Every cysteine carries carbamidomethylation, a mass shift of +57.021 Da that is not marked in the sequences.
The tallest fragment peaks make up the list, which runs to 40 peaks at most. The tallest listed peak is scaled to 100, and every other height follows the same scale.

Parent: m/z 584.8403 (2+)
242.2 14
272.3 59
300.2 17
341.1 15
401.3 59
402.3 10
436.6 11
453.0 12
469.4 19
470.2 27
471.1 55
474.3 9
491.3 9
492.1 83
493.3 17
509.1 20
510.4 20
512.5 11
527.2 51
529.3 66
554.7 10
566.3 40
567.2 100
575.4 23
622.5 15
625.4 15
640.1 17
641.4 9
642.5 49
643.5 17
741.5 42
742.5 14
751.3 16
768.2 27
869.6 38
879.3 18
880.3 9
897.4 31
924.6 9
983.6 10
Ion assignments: y2 or a3 272.3, b3 300.2, y3 401.3, y3 isotope 402.3, y8 2+ 492.1, b5-NH3 510.4, b5 527.2, y4 529.3, b6-H2O 622.5, y5-NH3 625.4, y5 642.5, y5 isotope 643.5, y6 741.5, y6 isotope 742.5, y7 869.6, b8 897.4
Putative IDs: {"SVLQVLQEPR": "99%"}
Modified residues: none; Theoretical neutral mass: 1167.6612 Da; Matched intensity: 54%; Backbone bonds with an ion: 7 of 9; Termini: one end was not made by the enzyme

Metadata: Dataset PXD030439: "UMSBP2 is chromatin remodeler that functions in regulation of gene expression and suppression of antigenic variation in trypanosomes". The sample material stems from Trypanosoma brucei. Sample details: material: cell lysate; treatment: affinity pull-down with TbUMSBP2 bait; extract: high-salt eluate, SDS-PAGE gel band, tryptic digest. Peptides were produced with trypsin as the protease. Spectra were acquired by CID fragmentation; the instrument was LTQ Orbitrap. Fragments were measured at unit resolution, so match them within 0.5 m/z.